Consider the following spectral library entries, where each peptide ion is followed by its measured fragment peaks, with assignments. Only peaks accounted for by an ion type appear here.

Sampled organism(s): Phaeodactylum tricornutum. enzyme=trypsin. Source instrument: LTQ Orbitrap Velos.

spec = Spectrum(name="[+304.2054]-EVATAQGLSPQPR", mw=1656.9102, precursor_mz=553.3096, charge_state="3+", masses=np.array([101.071,173.092,175.119,249.145,255.145,272.172,432.738,434.253,497.283,505.323,533.321,576.359,584.314,677.411,687.394,697.399,705.407,754.419,776.444,865.455,882.478,961.524]), heights=np.array([19,10,22,12,13,20,10,64,60,12,55,16,64,19,43,23,35,100,20,20,32,27]), ion=["immonium Q","int(AT)","y(1)","y(4)²⁺","y(2)-NH3","y(2)","y(8)-H2O²⁺","b(1)","y(4)","a(2)","b(2)","a(3)","y(5)","a(4)","b(4)-H2O","y(6)","b(4)","y(7)","b(5)","y(8)-NH3","y(8)","b(7)"])
Confidence: 99%

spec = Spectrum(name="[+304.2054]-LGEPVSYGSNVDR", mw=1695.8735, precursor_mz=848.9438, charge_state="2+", masses=np.array([112.087,136.076,158.092,169.133,175.119,197.128,266.150,273.120,284.160,290.146,358.175,390.297,418.293,475.314,486.232,503.259,576.362,590.298,604.358,647.311,800.471,810.373,880.377,897.404,996.477,1075.516,1076.504,1093.527,1222.570,1261.571,1262.574,1279.588]), heights=np.array([7,8,7,13,100,9,7,9,9,6,5,17,58,28,12,6,19,5,39,14,5,13,5,22,7,7,10,88,9,7,9,49]), ion=["immonium R-NH3","immonium Y","y(1)-NH3","int(PV-CO)","y(1)","int(PV)","int(PVS-H2O)","y(2)-NH3","int(PVS)","y(2)","int(GSNV)","a(1)","b(1)","b(2)","y(4)-NH3","y(4)","a(3)","y(5)","b(3)","y(6)","b(5)","y(7)","y(8)-NH3","y(8)","y(9)","y(10)-H2O","y(10)-NH3","y(10)","y(11)","y(12)-H2O","y(12)-NH3","y(12)"])
Confidence: 99%